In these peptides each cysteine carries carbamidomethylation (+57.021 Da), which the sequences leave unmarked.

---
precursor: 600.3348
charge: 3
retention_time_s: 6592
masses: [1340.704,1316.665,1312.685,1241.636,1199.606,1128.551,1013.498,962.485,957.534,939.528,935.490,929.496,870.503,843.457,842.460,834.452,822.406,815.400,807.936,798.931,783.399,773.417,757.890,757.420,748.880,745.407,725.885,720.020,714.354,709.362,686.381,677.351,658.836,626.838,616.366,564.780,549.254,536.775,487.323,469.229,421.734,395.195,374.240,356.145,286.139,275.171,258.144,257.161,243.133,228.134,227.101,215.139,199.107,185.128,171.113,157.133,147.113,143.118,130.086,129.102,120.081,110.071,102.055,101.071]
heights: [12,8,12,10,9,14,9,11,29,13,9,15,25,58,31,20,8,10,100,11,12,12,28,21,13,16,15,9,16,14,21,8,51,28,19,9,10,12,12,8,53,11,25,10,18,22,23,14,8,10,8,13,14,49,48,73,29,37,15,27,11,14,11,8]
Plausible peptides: {"LATVRITDSPEEIVQK": "very strong, 99%"}
Theoretical neutral mass: 1797.9836 Da
Bond coverage: 11 of 15
Species: Homo sapiens
Observed mass: 1797.983 Da
Fragment annotation: Q immonium (101.071), E immonium (102.055), y1-H2O (129.102), y1-NH3 (130.086), y1 (147.113), a2 (157.133), b2 (185.128), int. PE-CO (199.107), int. IT (215.139), int. PE (227.101), int. VQ (228.134), int. EI (243.133), y2-H2O (257.161), y2-NH3 (258.144), y2 (275.171), int. PEE (356.145), y3 (374.240), y7 2+ (421.734), int. PEEI (469.229), y4 (487.323), y10-NH3 2+ (564.780), y5 (616.366), y6 (745.407), y13 2+ (757.420), y14-H2O 2+ (798.931), y14 2+ (807.936), y15-H2O 2+ (834.452), y7 (842.460), y15 2+ (843.457), b8 (870.503), y8 (929.496), b9-H2O (939.528), b9 (957.534)

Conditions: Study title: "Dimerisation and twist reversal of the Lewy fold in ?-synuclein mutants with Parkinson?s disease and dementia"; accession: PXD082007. Biological source: Homo sapiens. Conditions of this sample: material: brain; extract: sarkosyl-insoluble fraction; clinical group: Parkinson's disease; method: label-free LC-MS/MS, Q Exactive Plus. Digestion enzyme: trypsin. Fragmentation technique: HCD.